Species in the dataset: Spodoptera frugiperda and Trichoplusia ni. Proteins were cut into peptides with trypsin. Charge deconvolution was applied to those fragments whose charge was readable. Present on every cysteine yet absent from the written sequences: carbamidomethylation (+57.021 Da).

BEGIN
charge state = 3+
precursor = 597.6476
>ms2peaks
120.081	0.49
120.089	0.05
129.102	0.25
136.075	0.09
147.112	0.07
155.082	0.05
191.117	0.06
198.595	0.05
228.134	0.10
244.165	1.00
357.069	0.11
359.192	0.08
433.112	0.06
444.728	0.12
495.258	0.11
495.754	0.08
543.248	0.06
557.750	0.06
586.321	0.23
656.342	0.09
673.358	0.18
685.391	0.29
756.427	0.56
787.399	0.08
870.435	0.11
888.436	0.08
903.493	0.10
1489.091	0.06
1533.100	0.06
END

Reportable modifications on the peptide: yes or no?
No.

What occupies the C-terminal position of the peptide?
K, lysine.

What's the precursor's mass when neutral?
1789.921 Da = 3 × (m/z − 1.00728).

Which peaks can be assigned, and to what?
147.112 y1 +K; 244.165 y2 +P; 586.321 y5 +NLD; 685.391 y6 +V; 756.427 y7 +A; 903.493 y8 +F; 359.192 b3 +KTE; 673.358 b6 +SNL; 787.399 b7 +N; 888.436 b8 +T; 444.728 b8++; 129.102 y1-H2O; 543.248 b5-NH3; 870.435 b8-H2O; 228.134 internal NL; 120.081 immonium F

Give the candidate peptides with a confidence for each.
KTESNLNTFAVNLDPK
How sure: 99%

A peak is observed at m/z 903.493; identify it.
m/z 903.493 is y8: the last 8 residues (FAVNLDPK), charge 1+.

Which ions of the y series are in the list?
y1, y2, y5, y6, y7 and y8.